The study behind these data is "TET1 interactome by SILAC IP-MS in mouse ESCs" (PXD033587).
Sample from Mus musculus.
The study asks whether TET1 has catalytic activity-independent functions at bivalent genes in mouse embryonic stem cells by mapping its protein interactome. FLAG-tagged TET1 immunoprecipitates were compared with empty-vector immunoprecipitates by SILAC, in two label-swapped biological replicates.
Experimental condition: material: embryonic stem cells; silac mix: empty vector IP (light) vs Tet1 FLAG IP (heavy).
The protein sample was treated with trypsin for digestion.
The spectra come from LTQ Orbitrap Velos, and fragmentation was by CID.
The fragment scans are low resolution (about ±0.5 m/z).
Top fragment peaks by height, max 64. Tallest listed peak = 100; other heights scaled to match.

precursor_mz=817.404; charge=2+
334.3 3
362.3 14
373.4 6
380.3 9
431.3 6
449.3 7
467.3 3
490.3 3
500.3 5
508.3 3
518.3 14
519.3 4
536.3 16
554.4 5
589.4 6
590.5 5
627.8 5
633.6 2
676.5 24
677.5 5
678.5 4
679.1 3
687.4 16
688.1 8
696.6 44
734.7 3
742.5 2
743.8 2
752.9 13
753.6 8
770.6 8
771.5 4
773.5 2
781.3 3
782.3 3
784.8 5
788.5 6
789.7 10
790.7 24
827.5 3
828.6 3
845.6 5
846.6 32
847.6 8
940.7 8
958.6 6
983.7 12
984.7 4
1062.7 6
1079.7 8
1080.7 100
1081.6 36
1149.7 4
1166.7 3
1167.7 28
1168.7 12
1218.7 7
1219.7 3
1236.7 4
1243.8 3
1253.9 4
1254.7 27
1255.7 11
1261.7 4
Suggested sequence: ELHSSPHGLSSESTR[Label:13C(6)15N(4)]
Probability correct: 99%
Mods: a heavy SILAC label on R15; Elemental formula: C60[13C]6H106N18[15N]4O26; Calculated mass: 1632.7731 Da; Intensity explained: 78%; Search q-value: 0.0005; Taxon: Mus musculus; Neutral mass: 1632.793 Da
Peak annotations:
334.3 3 unassigned
362.3 14 b3-H2O
373.4 6 y3
380.3 9 b3
431.3 6 unassigned
449.3 7 b4-H2O
467.3 3 b4
490.3 3 unassigned
500.3 5 unassigned
508.3 3 unassigned
518.3 14 unassigned
519.3 4 unassigned
536.3 16 b5-H2O
554.4 5 b5
589.4 6 y5
590.5 5 unassigned
627.8 5 unassigned
633.6 2 b6-H2O
676.5 24 y6
677.5 5 y6 isotope
678.5 4 unassigned
679.1 3 unassigned
687.4 16 y13-H2O++
688.1 8 unassigned
696.6 44 y13++
734.7 3 unassigned
742.5 2 unassigned
743.8 2 unassigned
752.9 13 y14++
753.6 8 unassigned
770.6 8 b7-H2O
771.5 4 unassigned
773.5 2 unassigned
781.3 3 unassigned
782.3 3 unassigned
784.8 5 unassigned
788.5 6 b7
789.7 10 y7
790.7 24 unassigned
827.5 3 b8-H2O
828.6 3 unassigned
845.6 5 b8
846.6 32 y8
847.6 8 y8 isotope
940.7 8 b9-H2O
958.6 6 b9
983.7 12 y9
984.7 4 y9 isotope
1062.7 6 y10-H2O
1079.7 8 unassigned
1080.7 100 y10
1081.6 36 y10 isotope
1149.7 4 y11-H2O
1166.7 3 unassigned
1167.7 28 y11
1168.7 12 y11 isotope
1218.7 7 unassigned
1219.7 3 unassigned
1236.7 4 y12-H2O
1243.8 3 b12-H2O
1253.9 4 unassigned
1254.7 27 y12
1255.7 11 y12 isotope
1261.7 4 b12